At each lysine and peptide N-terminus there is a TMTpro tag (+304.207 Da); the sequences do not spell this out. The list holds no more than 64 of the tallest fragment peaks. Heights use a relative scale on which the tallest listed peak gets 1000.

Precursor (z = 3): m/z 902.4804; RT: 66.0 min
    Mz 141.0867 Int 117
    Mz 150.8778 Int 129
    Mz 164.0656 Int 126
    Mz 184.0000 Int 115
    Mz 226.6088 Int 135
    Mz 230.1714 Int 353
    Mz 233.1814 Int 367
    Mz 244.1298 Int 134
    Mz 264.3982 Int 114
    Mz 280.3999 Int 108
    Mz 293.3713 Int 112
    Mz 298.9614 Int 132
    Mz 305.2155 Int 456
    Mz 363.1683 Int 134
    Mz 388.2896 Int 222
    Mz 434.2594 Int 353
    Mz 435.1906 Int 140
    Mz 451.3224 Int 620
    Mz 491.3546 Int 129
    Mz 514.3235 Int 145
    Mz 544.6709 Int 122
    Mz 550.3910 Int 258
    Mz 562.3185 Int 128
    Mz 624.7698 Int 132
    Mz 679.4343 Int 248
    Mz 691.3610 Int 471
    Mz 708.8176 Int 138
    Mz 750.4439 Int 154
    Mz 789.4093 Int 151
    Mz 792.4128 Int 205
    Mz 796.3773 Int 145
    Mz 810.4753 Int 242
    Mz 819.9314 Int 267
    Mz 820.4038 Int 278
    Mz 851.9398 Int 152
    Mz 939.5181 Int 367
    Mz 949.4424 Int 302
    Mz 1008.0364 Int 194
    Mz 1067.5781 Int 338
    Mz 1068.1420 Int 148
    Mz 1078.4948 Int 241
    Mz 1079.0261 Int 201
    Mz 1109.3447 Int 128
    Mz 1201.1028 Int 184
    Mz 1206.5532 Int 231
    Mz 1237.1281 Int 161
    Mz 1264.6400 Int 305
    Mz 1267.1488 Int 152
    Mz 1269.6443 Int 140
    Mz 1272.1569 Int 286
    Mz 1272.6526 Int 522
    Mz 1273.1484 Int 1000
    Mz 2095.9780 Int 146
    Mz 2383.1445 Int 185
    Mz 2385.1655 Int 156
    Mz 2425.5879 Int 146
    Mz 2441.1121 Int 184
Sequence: EQEEEEQKQEMEVK 99%
PTMs: only the fixed ones; Chemical formula: C96[13C]21H192N22[15N]6O41S; Precursor error: +5.4 ppm; Matched intensity: 41%; Bonds covered: 13 of 13; From protein: Pinin (Pnn, O35691); Stretches of unproven order: none
Peak labels: 305.22 intact tag, 434.26 b1, 451.32 y1, 550.39 y2, 562.32 b2, 679.43 y3, 691.36 b3, 750.44 y7++, 792.41 a4, 810.48 y4, 819.93 b8++, 820.40 b4, 939.52 y5, 949.44 b5, 1008.04 y11++, 1067.58 y6, 1078.49 b6, 1206.55 b7

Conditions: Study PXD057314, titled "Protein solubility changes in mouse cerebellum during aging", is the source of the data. This sample is of Mus musculus origin. Recorded for this sample: run type: fraction series; material: cerebellum; fraction: 30. The protease used was trypsin. Tandem mass spectra were obtained on Orbitrap Exploris 480 by means of HCD fragmentation.